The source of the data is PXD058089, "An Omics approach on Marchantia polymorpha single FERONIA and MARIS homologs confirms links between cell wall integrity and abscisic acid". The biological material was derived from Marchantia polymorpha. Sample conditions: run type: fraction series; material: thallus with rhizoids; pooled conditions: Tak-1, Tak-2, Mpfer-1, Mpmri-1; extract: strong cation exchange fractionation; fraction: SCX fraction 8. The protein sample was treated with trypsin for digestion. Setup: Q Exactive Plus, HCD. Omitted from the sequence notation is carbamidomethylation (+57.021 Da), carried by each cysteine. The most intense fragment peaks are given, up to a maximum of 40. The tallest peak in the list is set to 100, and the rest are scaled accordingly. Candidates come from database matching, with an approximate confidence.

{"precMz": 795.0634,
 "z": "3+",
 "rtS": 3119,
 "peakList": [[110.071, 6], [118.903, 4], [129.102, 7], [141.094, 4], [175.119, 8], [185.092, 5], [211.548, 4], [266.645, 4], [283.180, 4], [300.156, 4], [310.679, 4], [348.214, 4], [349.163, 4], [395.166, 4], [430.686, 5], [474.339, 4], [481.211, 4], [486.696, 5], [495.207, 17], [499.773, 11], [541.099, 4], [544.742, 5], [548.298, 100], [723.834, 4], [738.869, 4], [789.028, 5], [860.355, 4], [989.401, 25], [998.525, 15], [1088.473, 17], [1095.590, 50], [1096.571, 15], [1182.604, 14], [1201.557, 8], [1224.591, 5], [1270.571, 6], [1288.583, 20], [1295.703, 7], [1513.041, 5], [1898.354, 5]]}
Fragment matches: {"y1": 175.119, "int SP": 185.092, "int AEV": 300.156, "b7^2": 395.166, "b8^2": 430.686, "b9-NH3^2": 486.696, "b9^2": 495.207, "y9^2": 499.773, "b10^2": 544.742, "y10^2": 548.298, "b8": 860.355, "b9": 989.401, "y9": 998.525, "b10": 1088.473, "y10": 1095.590, "y11": 1182.604, "b11": 1201.557, "b12-CH4SO": 1224.591, "b12-H2O": 1270.571, "b12": 1288.583, "y12": 1295.703}
Proposed sequence: RGQM(ox)GQDAEVLSPPQQGQSVVR
ID confidence: highly likely
Modified residues: oxidation on M4; Elemental formula: C97H163N33O35S; Mass error: -1.1 ppm; Matched intensity: 79%; Cleavages seen: 8 of 21; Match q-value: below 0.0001; Protein's organism: Marchantia polymorpha; Measured neutral mass: 2382.168 Da